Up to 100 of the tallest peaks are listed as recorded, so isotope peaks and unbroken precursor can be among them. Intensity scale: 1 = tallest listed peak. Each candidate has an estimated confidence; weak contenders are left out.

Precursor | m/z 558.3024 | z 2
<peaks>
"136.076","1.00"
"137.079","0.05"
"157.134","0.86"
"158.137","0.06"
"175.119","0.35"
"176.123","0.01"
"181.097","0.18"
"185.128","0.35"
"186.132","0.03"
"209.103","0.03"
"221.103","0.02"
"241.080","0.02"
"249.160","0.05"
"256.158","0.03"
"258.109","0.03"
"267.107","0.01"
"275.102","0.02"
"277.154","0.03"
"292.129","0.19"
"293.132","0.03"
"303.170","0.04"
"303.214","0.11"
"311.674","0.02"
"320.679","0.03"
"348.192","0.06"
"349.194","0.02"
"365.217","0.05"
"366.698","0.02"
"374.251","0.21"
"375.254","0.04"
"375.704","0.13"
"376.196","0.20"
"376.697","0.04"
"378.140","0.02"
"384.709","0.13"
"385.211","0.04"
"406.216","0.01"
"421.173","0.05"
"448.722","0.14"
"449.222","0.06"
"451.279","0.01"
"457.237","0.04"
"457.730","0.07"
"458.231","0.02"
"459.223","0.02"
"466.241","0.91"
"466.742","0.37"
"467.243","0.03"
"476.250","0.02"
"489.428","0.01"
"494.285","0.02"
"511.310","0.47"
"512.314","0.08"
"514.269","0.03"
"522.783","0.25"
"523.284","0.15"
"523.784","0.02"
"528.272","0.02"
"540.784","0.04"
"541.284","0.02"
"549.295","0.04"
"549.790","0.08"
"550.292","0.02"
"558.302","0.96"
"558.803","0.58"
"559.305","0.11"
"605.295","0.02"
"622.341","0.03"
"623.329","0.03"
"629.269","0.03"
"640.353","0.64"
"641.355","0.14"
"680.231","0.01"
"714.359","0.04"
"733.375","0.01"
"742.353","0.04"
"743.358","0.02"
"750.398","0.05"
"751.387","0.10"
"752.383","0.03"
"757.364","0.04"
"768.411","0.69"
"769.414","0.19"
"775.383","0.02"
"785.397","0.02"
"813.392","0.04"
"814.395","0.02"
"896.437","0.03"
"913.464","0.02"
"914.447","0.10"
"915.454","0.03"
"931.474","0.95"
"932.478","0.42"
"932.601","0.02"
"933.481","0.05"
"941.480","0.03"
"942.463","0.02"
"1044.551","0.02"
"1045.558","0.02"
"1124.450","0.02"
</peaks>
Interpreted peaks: 175.119 = y1, 303.214 = y2, 374.251 = y3, 511.310 = y4, 256.158 = y4 2+, 640.353 = y5, 320.679 = y5 2+, 768.411 = y6, 384.709 = y6 2+, 931.474 = y7, 466.241 = y7 2+, 1044.551 = y8, 522.783 = y8 2+, 185.128 = b2, 348.192 = b3, 476.250 = b4, 605.295 = b5, 742.353 = b6, 813.392 = b7, 941.480 = b8, 494.285 = y4-NH3, 622.341 = y5-H2O, 623.329 = y5-NH3, 311.674 = y5-H2O 2+, 750.398 = y6-H2O, 751.387 = y6-NH3, 375.704 = y6-H2O 2+, 376.196 = y6-NH3 2+, 913.464 = y7-H2O, 914.447 = y7-NH3, 457.237 = y7-H2O 2+, 457.730 = y7-NH3 2+, 514.269 = y8-NH3 2+, 459.223 = b4-NH3, 157.134 = a2, 714.359 = a6, 785.397 = a7, 549.295 = p-H2O 2+, 549.790 = p-NH3 2+, 558.302 = p 2+, 209.103 = int HA, 249.160 = int LY-CO, 258.109 = int QE, 267.107 = int EH, 277.154 = int LY, 292.129 = int YQ, 421.173 = int YQE, 136.076 = imm(Y), 137.079 = imm(Y) M+1, 158.137 = a2 M+1, 176.123 = y1 M+1, 186.132 = b2 M+1, 293.132 = int YQ M+1, 349.194 = b3 M+1, 375.254 = y3 M+1, 376.697 = y6-NH3 2+ M+1, 385.211 = y6 2+ M+1, 458.231 = y7-NH3 2+ M+1, 466.742 = y7 2+ M+1, 467.243 = y7 2+ M+2, 512.314 = y4 M+1, 523.284 = y8 2+ M+1, 523.784 = y8 2+ M+2, 550.292 = p-NH3 2+ M+1, 558.803 = p 2+ M+1, 559.305 = p 2+ M+2, 641.355 = y5 M+1, 743.358 = b6 M+1, 769.414 = y6 M+1, 814.395 = b7 M+1, 915.454 = y7-NH3 M+1, 932.478 = y7 M+1, 933.481 = y7 M+2, 1045.558 = y8 M+1
Call: ALYQEHAKR [0.99]
Mods: none | Elemental formula: C49H78N16O14 | Calculated mass: 1114.5883 Da | Mass error: +1.7 ppm | Intensity explained: 93% | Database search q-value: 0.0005 | Source protein: PAX3- and PAX7-binding protein 1 (PAXBP1, Q9Y5B6) | Species: Homo sapiens | Measured neutral mass: 1114.590 Da

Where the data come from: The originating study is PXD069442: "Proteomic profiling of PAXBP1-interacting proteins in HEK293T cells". Sample species: Homo sapiens. Experimental condition: strain: HEK293T; material: cells; extract: in-gel tryptic digest of gel slices. Proteins were proteolysed with trypsin. MS/MS on Orbitrap Fusion, fragmentation by HCD.